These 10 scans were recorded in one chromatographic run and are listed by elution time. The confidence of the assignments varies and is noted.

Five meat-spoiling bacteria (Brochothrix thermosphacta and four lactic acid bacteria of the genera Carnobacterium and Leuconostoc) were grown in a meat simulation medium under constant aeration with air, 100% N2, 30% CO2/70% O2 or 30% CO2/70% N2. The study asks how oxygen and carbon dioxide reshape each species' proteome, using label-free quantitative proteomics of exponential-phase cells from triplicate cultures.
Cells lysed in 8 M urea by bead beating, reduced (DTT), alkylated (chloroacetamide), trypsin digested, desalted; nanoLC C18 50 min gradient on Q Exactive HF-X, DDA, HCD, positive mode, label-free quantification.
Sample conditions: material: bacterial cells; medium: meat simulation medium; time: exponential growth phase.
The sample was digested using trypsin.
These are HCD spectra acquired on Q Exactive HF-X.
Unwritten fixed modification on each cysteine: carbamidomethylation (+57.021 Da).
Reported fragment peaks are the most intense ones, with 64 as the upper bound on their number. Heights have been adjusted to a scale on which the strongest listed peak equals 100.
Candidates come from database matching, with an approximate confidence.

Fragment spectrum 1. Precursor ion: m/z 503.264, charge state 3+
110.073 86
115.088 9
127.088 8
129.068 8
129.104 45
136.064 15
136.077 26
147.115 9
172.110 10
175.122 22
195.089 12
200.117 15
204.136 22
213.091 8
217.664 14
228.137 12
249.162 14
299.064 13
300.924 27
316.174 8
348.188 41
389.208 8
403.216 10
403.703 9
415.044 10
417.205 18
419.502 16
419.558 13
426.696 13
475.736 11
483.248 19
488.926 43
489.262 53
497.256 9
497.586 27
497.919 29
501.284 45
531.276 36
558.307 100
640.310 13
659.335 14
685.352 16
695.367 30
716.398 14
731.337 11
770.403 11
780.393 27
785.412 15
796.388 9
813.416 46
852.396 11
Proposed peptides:
* [+43.0058]-RPYAPGQHGPTQR	0.75
Ions assigned: {"y1": 175.122, "y4": 501.284, "y5": 558.307, "y6": 695.367, "y6++": 348.188, "b1": 200.117, "b4": 531.276, "b6": 685.352, "b7": 813.416, "b8++": 475.736, "y7-H2O++": 403.216, "y7-NH3++": 403.703, "b7-NH3": 796.388, "a7": 785.412, "prec-H2O+++": 497.256, "prec-NH3+++": 497.586, "int HG": 195.089, "immonium H": 110.073, "immonium Y": 136.077, "prec-NH3+++ 13C": 497.919}

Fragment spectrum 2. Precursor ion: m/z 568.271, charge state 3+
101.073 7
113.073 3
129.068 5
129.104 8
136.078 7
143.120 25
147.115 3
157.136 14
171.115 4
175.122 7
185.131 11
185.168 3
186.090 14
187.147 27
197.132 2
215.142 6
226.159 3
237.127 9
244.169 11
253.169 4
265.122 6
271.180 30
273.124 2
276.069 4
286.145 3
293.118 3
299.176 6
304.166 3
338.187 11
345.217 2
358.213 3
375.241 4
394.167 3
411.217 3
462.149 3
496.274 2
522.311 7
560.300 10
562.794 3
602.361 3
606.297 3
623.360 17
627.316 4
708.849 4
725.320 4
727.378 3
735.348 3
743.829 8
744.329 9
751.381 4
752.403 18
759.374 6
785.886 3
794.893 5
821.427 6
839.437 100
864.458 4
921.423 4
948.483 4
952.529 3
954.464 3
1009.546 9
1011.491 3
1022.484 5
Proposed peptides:
* TICDWATKYEEER with an M+2 precursor	0.80
Ions assigned: {"y1": 175.122, "y2": 304.166, "y5": 725.320, "y7": 954.464, "y9++": 606.297, "y11++": 743.829, "b2": 215.142, "b2-H2O": 197.132, "a2": 187.147, "immonium Y": 136.078, "y11++ 13C": 744.329}

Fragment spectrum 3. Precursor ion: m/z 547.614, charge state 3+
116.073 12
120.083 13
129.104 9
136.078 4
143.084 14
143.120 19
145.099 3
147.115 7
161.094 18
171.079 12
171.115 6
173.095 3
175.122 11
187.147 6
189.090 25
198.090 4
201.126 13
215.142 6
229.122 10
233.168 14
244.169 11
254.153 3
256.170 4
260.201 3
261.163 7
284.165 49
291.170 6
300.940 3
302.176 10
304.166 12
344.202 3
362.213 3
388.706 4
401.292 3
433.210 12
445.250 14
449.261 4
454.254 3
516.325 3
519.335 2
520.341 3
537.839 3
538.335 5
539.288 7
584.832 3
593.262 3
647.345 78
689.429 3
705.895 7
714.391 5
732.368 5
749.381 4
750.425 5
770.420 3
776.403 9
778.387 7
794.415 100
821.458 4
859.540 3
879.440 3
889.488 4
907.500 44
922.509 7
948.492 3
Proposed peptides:
* DKGEYVGIDM[+15.9949]DLLR with an M+1 precursor	0.55
Ions assigned: {"y1": 175.122, "y3": 401.292, "y4": 516.325, "y6": 778.387, "y8": 948.492, "b5": 593.262, "y6-CH4SO": 714.391, "immonium Y": 136.078}

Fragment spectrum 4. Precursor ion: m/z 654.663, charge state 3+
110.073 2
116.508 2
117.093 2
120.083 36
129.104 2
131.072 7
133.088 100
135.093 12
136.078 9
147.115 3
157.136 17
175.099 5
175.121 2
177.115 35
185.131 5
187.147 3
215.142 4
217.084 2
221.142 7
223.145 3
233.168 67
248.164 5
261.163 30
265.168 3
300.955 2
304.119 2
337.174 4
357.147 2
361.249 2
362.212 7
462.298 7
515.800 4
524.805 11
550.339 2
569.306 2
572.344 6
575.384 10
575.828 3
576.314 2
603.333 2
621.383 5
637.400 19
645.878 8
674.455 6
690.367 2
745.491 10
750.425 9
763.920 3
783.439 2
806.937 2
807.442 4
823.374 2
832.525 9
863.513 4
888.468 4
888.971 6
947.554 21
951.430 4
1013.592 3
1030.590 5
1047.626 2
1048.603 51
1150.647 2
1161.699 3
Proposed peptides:
* AHEALGEDAGM[+15.9949]IEAYLVR with an M+1 precursor	0.75
Ions assigned: {"y1": 175.121, "y4": 550.339, "y5": 621.383, "y6": 750.425, "y7": 863.513, "b8": 823.374, "b10": 951.430, "immonium H": 110.073, "immonium Y": 136.078}

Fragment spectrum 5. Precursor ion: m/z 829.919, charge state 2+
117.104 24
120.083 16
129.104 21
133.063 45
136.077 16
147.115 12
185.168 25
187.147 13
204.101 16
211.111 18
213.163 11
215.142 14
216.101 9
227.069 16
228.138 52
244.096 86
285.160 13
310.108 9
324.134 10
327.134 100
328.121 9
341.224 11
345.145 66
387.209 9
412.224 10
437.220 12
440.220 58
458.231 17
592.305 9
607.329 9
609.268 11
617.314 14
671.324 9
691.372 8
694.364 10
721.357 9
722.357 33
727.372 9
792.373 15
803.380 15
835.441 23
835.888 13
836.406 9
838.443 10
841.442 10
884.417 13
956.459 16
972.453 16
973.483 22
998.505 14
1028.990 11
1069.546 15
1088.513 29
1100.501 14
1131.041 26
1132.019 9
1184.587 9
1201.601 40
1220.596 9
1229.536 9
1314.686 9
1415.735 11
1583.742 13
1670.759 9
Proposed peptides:
* DQTIIDGLGEHIYAN	0.99
Modifications: none | Theoretical neutral mass: 1657.7948 Da | Explained intensity: 57% | From protein: Glutamine synthetase (glnA, A0A1D2LWE1)
Ions assigned: {"y1": 133.063, "y2": 204.101, "y5": 617.314, "y7": 803.380, "y9": 973.483, "y10": 1088.513, "y11": 1201.601, "y12": 1314.686, "y13": 1415.735, "b2": 244.096, "b3": 345.145, "b4": 458.231, "y9-NH3": 956.459, "b2-NH3": 227.069, "b3-H2O": 327.134, "b3-NH3": 328.121, "b4-H2O": 440.220, "b8-H2O": 838.443, "a2": 216.101, "int TI-CO": 187.147, "int TI": 215.142, "int GLG": 228.138, "int GEH": 324.134, "int LGEH": 437.220, "immonium Y": 136.077}

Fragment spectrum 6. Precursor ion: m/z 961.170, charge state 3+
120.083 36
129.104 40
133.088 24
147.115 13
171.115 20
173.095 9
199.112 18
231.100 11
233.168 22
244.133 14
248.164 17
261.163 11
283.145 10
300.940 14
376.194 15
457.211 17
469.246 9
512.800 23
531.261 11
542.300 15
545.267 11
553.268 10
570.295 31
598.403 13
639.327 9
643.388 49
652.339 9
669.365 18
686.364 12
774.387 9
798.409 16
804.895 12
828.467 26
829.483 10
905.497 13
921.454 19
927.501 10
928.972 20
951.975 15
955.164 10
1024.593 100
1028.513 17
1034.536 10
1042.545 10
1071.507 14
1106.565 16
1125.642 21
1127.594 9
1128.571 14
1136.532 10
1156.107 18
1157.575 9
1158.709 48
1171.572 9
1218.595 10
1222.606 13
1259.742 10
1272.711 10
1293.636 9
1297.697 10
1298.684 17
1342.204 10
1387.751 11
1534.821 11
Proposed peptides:
* TPSGNIVETGDFKFDFTPVGQPANITK with an M+1 precursor	0.98
Modifications: none | Theoretical neutral mass: 2879.4341 Da | Explained intensity: 58% | From protein: Ribonuclease J (rnjA, A0A1D2KE14)
Ions assigned: {"y1": 147.115, "y2": 248.164, "y6": 643.388, "y8": 828.467, "y10": 1024.593, "y10++": 512.800, "y11": 1125.642, "y12": 1272.711, "y13": 1387.751, "y14": 1534.821, "y16++": 905.497, "y20++": 1106.565, "y21++": 1156.107, "b2": 199.112, "b5": 457.211, "b6": 570.295, "b7": 669.365, "b8": 798.409, "b11": 1071.507, "b12": 1218.595, "b15++": 804.895, "y1-H2O": 129.104, "b6-NH3": 553.268, "b7-NH3": 652.339, "a2": 171.115, "a6": 542.300, "prec-NH3+++": 955.164, "int ET": 231.100, "int GQP": 283.145, "int PSGNI": 469.246, "immonium F": 120.083}

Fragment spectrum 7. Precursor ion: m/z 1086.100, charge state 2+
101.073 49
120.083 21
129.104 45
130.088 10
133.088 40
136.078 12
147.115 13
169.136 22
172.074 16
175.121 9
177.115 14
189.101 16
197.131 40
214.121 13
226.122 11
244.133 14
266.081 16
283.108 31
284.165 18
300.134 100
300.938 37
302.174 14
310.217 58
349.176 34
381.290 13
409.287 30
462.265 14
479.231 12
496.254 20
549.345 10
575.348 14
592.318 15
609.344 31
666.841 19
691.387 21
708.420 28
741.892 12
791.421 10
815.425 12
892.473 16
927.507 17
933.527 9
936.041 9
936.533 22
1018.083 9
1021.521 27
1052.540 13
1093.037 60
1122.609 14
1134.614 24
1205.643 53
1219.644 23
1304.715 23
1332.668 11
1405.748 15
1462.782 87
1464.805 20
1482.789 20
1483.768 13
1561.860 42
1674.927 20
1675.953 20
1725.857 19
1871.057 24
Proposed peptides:
* NGQPVLVGTVAIETSELISDK with an M+1 precursor	0.99
Modifications: none | Theoretical neutral mass: 2169.1529 Da | Explained intensity: 64% | From protein: Protein translocase subunit SecA (secA, A0A2X0R1Y7)
Ions assigned: {"y1": 147.115, "y3": 349.176, "y4": 462.265, "y5": 575.348, "y7": 791.421, "y8": 892.473, "y9": 1021.521, "y10": 1134.614, "y11": 1205.643, "y12": 1304.715, "y13": 1405.748, "y14": 1462.782, "y15": 1561.860, "y16": 1674.927, "y18": 1871.057, "y18++": 936.041, "b2": 172.074, "b3": 300.134, "b5": 496.254, "b6": 609.344, "b7": 708.420, "y1-H2O": 129.104, "y1-NH3": 130.088, "y2-H2O": 244.133, "b3-NH3": 283.108, "b5-NH3": 479.231, "b6-NH3": 592.318, "b7-NH3": 691.387, "int PV-CO": 169.136, "int PV": 197.131, "int QP": 226.122, "int PVL": 310.217, "int PVLV": 409.287, "immonium Q": 101.073}

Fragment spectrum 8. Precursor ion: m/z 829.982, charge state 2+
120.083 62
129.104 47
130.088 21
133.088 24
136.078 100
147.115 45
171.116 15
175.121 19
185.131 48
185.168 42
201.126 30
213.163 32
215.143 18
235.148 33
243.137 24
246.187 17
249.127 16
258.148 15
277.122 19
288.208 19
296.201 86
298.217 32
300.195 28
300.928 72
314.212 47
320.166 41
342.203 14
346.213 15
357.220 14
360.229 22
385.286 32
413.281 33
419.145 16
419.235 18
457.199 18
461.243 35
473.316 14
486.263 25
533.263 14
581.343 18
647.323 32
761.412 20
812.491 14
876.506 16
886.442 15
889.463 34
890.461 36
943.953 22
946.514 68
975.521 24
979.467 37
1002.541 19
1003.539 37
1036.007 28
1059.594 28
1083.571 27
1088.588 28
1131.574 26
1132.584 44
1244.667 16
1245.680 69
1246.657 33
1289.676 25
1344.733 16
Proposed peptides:
* ISLVIELELWDAQK with an M+2 precursor	0.99
Modifications: none | Theoretical neutral mass: 1655.9134 Da | Explained intensity: 35% | From protein: HPr kinase/phosphorylase (hprK, A0A2X0QPX5)
Ions assigned: {"y1": 147.115, "y3": 346.213, "y4": 461.243, "y5": 647.323, "y8": 1002.541, "y9": 1131.574, "y10": 1244.667, "b2": 201.126, "b3": 314.212, "b4": 413.281, "y1-H2O": 129.104, "y1-NH3": 130.088, "y2-NH3": 258.148, "b3-H2O": 296.201, "a4": 385.286, "int SLV": 300.195, "y8 13C": 1003.539, "y9 13C": 1132.584, "y10 13C": 1245.680}

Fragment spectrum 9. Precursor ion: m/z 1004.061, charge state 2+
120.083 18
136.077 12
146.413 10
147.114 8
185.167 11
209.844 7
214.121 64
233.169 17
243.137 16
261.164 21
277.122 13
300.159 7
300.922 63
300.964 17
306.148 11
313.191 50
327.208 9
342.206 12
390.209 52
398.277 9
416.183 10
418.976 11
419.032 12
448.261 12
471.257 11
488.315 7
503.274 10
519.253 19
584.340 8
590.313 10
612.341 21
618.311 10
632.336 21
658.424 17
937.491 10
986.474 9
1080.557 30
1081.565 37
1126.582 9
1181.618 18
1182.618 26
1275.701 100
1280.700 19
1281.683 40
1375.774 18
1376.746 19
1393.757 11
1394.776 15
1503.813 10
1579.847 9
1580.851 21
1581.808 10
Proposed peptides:
* VNVIGEIVTPAMVAYFGPK with an M+2 precursor	0.99
Modifications: none | Theoretical neutral mass: 2004.0754 Da | Explained intensity: 45%
Ions assigned: {"y1": 147.114, "y4": 448.261, "y10": 1080.557, "y11": 1181.618, "y12": 1280.700, "y13": 1393.757, "y15": 1579.847, "b2": 214.121, "b3": 313.191, "b6": 612.341, "b14": 1394.776, "y12-NH3++": 632.336, "y13-H2O": 1375.774, "y13-NH3": 1376.746, "int IGE": 300.159, "int NVI": 327.208, "int EIV": 342.206, "immonium F": 120.083, "immonium Y": 136.077, "y10 13C": 1081.565, "y11 13C": 1182.618, "y15 13C": 1580.851}

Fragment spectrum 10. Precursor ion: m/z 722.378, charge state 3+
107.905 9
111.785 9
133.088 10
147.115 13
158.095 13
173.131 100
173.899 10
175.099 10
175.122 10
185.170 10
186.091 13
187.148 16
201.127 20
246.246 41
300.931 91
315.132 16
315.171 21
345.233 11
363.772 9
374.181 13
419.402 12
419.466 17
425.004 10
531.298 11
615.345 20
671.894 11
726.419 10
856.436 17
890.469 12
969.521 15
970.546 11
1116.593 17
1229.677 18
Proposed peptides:
* SINAECFIIFLTSHADLGR with an M+1 precursor	0.90
Modifications: only the fixed ones | Theoretical neutral mass: 2163.0783 Da | Explained intensity: 50% | From protein: DNA-binding response regulator (CNY62_09160, A0A1D2KXN5)
Ions assigned: {"y1": 175.122, "y3": 345.233, "y5": 531.298, "y8": 856.436, "y9": 969.521, "y10": 1116.593, "y11": 1229.677, "y11++": 615.345, "y12++": 671.894, "b2": 201.127, "b3": 315.171, "y1-NH3": 158.095, "a2": 173.131, "int NA": 186.091, "int NAE": 315.132}